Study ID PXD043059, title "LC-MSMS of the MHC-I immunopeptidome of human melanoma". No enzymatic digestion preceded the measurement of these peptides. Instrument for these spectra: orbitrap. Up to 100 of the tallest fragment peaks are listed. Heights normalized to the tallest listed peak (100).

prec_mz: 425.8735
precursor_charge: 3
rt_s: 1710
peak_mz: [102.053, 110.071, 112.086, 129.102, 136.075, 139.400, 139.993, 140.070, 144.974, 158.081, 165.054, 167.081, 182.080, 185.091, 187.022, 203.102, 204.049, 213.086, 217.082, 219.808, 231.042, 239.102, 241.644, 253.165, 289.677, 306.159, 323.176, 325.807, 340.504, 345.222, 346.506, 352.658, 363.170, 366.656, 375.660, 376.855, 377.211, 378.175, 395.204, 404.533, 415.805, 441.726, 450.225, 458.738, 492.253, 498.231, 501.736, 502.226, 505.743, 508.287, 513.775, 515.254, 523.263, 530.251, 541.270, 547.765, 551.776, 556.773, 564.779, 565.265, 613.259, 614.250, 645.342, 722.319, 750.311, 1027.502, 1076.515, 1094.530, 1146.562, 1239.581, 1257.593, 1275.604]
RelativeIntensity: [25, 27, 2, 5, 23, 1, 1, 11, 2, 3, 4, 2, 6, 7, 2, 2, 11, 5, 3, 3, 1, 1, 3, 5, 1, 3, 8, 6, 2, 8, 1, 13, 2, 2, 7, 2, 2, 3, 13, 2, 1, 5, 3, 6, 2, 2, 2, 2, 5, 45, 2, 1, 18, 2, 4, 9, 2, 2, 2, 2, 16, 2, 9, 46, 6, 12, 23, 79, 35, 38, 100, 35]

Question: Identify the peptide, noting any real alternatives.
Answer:
1. ETERDHLRGY, 99%

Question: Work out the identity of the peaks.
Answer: 102.053 is a1, 110.071 is imm H, 112.086 is imm R-NH3, 136.075 is imm Y, 182.080 is y1, 203.102 is a2, 213.086 is b2-H2O, 239.102 is y2, 323.176 is y5 2+, 375.660 is b6-H2O 2+, 378.175 is y3-NH3, 395.204 is y3, 450.225 is y7-NH3 2+, 458.738 is y7 2+, 498.231 is b4-H2O, 502.226 is int TERD, 508.287 is y4, 523.263 is y8 2+, 547.765 is b9 2+, 564.779 is y9-H2O 2+, 565.265 is y9-NH3 2+, 613.259 is b5-H2O, 614.250 is b5-NH3, 645.342 is y5, 750.311 is b6-H2O, 1027.502 is y8-H2O, 1076.515 is b9-H2O, 1094.530 is b9, 1146.562 is y9, 1275.604 is prec

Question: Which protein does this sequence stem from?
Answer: Centromere-associated protein E (CENPE, Q02224), residues 1213 to 1222.

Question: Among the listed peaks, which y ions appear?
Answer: y1, y2, y3, y4, y5, y7, y8 and y9.

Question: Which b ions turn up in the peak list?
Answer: b9.

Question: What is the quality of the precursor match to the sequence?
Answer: The theoretical m/z is 425.8741, which gives an error of -1.3 ppm.